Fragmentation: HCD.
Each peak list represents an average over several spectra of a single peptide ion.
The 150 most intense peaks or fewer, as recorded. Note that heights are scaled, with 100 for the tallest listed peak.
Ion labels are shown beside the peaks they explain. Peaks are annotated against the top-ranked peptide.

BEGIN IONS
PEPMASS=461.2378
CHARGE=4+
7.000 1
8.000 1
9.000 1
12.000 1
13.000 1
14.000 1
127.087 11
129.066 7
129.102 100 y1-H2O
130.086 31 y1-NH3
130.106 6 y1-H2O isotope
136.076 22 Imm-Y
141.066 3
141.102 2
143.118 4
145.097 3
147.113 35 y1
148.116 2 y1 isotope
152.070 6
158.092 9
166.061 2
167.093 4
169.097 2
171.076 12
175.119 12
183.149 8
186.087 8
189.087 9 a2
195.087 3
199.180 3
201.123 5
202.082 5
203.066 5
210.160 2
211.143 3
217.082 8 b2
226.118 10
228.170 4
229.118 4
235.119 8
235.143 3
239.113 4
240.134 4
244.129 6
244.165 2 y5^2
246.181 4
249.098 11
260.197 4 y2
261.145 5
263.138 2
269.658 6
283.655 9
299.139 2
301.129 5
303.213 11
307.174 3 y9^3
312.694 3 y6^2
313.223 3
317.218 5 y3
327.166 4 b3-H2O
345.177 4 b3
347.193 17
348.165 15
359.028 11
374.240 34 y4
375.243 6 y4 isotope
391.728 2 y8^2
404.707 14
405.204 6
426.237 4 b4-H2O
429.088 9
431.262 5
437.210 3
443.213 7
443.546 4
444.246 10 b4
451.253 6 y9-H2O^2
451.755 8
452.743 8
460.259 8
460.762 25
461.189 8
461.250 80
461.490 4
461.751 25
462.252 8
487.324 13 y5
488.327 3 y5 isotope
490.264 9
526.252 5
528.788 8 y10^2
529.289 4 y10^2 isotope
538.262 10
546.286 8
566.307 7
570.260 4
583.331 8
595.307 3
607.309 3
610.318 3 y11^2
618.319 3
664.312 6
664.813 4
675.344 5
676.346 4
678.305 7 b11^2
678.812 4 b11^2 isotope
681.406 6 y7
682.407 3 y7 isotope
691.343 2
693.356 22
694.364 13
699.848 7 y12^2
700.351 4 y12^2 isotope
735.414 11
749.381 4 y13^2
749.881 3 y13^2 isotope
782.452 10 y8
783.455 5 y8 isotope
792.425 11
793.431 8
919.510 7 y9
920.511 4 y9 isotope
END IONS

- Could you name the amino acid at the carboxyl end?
  Lysine, i.e. K.

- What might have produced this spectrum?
  TDKVY[Oxidation]YHHTGHIGGIK
Est. probability: 0.99
Other contenders: none

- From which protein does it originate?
  Large ribosomal subunit protein uL13 (rplM, P0AA10), residues 70 to 85.

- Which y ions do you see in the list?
  y1, y2, y3, y4, y5, y6, y7, y8, y9, y10, y11, y12 and y13.

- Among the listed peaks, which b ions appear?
  b2, b3, b4 and b11.

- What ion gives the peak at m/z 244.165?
  The signal at m/z 244.165 is annotated y5^2: the last 5 residues (IGGIK), charge 2+.